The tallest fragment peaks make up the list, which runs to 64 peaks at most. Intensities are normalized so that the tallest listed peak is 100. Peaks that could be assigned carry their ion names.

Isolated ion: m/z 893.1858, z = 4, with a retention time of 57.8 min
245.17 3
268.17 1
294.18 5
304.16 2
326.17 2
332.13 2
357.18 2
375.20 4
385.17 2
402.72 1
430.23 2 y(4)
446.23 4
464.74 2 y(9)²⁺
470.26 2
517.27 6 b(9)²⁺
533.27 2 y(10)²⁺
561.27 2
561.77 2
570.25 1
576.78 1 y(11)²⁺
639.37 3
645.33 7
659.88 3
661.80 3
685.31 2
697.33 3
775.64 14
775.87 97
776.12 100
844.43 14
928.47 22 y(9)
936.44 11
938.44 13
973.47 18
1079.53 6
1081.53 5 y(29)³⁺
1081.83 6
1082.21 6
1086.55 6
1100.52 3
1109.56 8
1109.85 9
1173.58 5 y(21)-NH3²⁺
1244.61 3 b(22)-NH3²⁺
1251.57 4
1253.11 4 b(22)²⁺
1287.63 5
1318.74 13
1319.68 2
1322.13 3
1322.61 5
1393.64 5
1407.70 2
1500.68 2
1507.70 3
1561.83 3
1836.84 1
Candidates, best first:
1. VVEPHKDLDSSRFFGEALEFNSHPSNSIGEPK | about even
Neutral mass: 3568.714 Da
Probably co-isolated: MAEIGEHVAPSEAANSLEQAQAAAER [z=3] - y(2) = 304.16, b(3) = 332.13, y(3) = 375.20, y(4) = 446.23, y(6) = 645.33, y(8) = 844.43, b(9) = 938.44, y(9) = 973.47, y(10) = 1086.55, b(12) = 1251.57, y(12) = 1287.63, b(14) = 1393.64, b(18) = 1836.84

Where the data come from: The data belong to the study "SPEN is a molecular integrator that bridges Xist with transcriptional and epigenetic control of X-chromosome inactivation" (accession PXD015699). The specimen is from Mus musculus. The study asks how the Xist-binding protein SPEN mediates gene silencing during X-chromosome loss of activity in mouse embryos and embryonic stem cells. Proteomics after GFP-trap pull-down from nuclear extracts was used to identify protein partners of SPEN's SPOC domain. Sample details: material: nuclear extract; extract: GFP-trap immunoprecipitate. Protease for the digest: trypsin. Data were collected with HCD fragmentation on Q Exactive HF-X.